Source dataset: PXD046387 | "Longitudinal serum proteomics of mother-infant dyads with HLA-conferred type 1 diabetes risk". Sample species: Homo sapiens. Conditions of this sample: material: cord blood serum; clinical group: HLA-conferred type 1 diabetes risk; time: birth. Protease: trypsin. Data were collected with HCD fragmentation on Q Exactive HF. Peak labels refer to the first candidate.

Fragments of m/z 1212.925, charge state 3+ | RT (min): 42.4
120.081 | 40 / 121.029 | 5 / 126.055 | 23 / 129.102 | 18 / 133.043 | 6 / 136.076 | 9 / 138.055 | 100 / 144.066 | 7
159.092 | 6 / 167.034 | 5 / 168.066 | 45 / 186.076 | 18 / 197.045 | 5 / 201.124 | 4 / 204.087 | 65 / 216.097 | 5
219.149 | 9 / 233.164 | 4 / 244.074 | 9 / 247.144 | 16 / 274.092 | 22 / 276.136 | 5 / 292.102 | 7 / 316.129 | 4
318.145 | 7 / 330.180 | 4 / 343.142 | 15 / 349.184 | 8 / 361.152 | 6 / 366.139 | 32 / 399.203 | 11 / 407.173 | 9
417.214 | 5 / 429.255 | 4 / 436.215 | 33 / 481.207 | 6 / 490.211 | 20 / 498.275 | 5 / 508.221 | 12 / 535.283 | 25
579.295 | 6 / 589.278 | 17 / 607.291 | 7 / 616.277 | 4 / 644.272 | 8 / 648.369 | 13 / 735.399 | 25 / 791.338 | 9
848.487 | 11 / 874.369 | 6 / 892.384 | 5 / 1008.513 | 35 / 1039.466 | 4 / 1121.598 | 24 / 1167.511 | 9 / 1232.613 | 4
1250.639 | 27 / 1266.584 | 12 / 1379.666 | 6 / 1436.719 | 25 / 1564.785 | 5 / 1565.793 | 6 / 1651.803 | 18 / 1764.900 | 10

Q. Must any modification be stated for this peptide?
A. Yes, modified as follows: carbamidomethylation on C3 and carbamidomethylation on C22.

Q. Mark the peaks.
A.
| m/z | ion |
|---|---|
| 120.081 | imm. F |
| 133.043 | imm. C(cam) |
| 136.076 | imm. Y |
| 159.092 | imm. W |
| 201.124 | int. TV |
| 216.097 | int. SQ |
| 219.149 | a2 |
| 247.144 | b2 |
| 276.136 | int. FQ |
| 316.129 | int. WE |
| 318.145 | int. PGY |
| 343.142 | int. VC(cam)T-H2O |
| 349.184 | y3 |
| 361.152 | int. VC(cam)T |
| 407.173 | b3 |
| 417.214 | int. VPGY |
| 436.215 | y4 |
| 481.207 | int. PGYY |
| 490.211 | b4-H2O |
| 508.221 | b4 |
| 535.283 | y5 |
| 579.295 | a5 |
| 589.278 | b5-H2O |
| 607.291 | b5 |
| 644.272 | int. PGYYY |
| 648.369 | y6 |
| 735.399 | y7 |
| 791.338 | int. PGYYYF |
| 848.487 | y8 |
| 1008.513 | y9 |
| 1121.598 | y10 |
| 1250.639 | y11 |
| 1436.719 | y12 |
| 1564.785 | y13 |
| 1565.793 | y13 isotope |
| 1651.803 | y14 |
| 1764.900 | y15 |

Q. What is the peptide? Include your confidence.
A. FVC(cam)TVPGYYYFTFQVLSQWEIC(cam)LSIVSSSR
Confidence: 0.99

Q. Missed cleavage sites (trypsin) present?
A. It has none.

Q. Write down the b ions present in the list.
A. b2, b3, b4 and b5.